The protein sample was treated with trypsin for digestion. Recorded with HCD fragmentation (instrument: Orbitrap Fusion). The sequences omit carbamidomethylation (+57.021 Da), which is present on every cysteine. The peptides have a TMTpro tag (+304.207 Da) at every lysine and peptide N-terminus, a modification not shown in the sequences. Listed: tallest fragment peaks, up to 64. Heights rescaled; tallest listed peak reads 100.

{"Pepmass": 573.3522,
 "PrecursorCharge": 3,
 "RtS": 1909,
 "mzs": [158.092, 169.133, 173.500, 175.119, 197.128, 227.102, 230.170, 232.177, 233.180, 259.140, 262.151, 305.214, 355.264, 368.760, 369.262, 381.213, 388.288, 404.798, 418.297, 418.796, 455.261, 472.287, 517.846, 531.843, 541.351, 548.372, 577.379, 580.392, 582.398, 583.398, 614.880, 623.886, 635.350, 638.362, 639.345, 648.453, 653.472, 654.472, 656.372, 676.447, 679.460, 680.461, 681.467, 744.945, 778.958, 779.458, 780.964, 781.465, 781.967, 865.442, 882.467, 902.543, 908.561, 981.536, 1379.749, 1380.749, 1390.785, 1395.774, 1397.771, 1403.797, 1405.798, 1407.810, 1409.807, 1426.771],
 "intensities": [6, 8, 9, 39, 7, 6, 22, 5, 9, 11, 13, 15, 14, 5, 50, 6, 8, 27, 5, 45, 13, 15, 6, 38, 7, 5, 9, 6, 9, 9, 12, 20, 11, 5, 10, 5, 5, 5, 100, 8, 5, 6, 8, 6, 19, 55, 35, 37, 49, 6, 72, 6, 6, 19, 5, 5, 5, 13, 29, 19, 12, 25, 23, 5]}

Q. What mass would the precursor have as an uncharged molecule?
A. With 1.00728 as the proton mass, (m/z − 1.00728) × 3 = 1717.035 Da.

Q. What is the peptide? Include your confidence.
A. KVPEPSPVTR
Certainty: 99%

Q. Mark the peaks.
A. 656.372 [y6]; 882.467 [y8]; 369.262 [b1(2+)]; 418.796 [b2(2+)]; 175.119 [y1]; 531.843 [b4(2+)]; 623.886 [b6(2+)]; 981.536 [y9]; 305.214 [tag ion]; 472.287 [y4]; 455.261 [y4-17]; 614.880 [b6-18(2+)]; 259.140 [y2-17]; 639.345 [y6-17]; 169.133 [internal-VP-28]; 197.128 [internal-VP]; 158.092 [y1-17]; 227.102 [internal-PE]; 865.442 [y8-17]; 381.213 [internal-PSPV]; 638.362 [y6-18]

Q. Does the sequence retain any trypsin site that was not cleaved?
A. Cleavage did not occur after K1; the total is 1.

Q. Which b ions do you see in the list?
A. b1, b2, b4 and b6.

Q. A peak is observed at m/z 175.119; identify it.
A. The ion observed at m/z 175.119 is y1. It represents the last residue (R), charge 1+.